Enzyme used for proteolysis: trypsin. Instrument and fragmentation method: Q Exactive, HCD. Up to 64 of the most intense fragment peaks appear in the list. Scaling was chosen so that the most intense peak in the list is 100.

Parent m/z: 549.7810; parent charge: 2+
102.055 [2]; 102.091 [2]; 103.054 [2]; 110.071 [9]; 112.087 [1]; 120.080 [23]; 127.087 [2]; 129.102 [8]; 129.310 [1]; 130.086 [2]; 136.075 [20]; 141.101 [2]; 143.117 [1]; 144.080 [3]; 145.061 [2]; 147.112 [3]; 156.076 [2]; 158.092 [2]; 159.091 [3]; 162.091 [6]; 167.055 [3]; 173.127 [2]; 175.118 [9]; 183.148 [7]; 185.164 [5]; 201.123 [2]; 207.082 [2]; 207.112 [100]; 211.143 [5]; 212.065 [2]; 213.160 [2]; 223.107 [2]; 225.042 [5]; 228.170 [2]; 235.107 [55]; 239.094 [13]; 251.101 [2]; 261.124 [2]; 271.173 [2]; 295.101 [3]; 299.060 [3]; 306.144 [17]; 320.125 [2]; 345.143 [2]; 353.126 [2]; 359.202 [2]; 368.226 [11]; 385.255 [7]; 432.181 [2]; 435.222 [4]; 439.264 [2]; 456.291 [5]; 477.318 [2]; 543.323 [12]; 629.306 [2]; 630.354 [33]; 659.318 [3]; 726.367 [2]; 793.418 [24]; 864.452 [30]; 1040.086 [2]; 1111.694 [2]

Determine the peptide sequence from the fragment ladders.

Precursor m/z 549.7810 at 2+ works out to 1097.547 Da neutral mass.

For the y series, read from the C-terminus and start from water plus a proton (19.018):
y1 175.118: +156.100 = R
y3 385.255: +210.137 = a gap (could be L/I + P, in either order)
y4 456.291: +71.036 = A
y5 543.323: +87.032 = S
y6 630.354: +87.031 = S
y7 793.418: +163.064 = Y
y8 864.452: +71.034 = A
Subtracting the last y ion from MH+: 234.10 = a gap (could be A + Y, or F + S, or H + P, in either order)

b ladder as read from the N-terminus, with a proton (1.007) as the base:
b2 235.107: +234.100 = a gap (could be A + Y, or F + S, or H + P, in either order)
b3 306.144: +71.037 = A

The steps fix [234.100 Da]AYSSA[210.137 Da]R, where a mass stands for residues that they leave open.

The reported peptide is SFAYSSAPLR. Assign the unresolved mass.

234.100: SF, 234.100 by calculation
210.137: PL, 210.137 by calculation
Whole peptide: calculated 1097.551 Da, measured 1097.547.

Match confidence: confident
Marked peaks: imm. R-NH3 (112.087), imm. F (120.080), imm. Y (136.075), y1-NH3 (158.092), y1 (175.118), int(PL-CO) (183.148), a2 (207.112), int(PL) (211.143), int(YS-CO) (223.107), b2 (235.107), int(YS) (251.101), y2-NH3 (271.173), b3 (306.144), y3-NH3 (368.226), y3 (385.255), y4-NH3 (439.264), y4 (456.291), y5 (543.323), y6 (630.354), y7 (793.418), y8 (864.452)